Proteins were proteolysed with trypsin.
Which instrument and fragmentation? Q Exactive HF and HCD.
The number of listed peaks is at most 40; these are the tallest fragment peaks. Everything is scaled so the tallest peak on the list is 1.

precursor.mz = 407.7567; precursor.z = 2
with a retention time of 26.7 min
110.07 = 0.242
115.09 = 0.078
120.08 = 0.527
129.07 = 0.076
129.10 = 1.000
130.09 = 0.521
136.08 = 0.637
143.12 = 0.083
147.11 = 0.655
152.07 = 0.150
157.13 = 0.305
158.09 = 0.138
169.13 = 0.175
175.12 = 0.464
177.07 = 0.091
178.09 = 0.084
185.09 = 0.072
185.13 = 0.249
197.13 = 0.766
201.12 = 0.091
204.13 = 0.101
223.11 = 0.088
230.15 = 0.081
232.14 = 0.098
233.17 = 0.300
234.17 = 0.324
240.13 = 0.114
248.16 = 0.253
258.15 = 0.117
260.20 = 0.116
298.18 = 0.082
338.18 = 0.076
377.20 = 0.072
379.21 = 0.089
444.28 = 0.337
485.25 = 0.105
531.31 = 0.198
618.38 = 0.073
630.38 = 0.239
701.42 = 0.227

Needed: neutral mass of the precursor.
Computed: 813.499 Da. Method: (m/z − 1.00728) × 2.

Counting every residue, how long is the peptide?
Length: 8 residues.

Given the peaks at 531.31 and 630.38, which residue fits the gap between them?
Subtraction gives 99.07, which matches the residue mass of valine (V) (99.07).

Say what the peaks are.
y1-18 = 129.10, y1-17 = 130.09, y1 = 147.11, a2 = 157.13, b2 = 185.13, y2-18 = 230.15, internal AVS-18 = 240.13, y2 = 248.16, internal AVS = 258.15, internal PVT = 298.18, y4 = 444.28, y5 = 531.31, y6 = 630.38, y7 = 701.42

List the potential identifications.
{"IAVSPVTK": 0.99}

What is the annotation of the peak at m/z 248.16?
For m/z 248.16, the assignment is y2: the last 2 residues (TK), charge 1+.

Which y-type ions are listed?
y1, y2, y4, y5, y6 and y7.

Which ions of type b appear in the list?
b2.

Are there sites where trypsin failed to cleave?
No missed sites.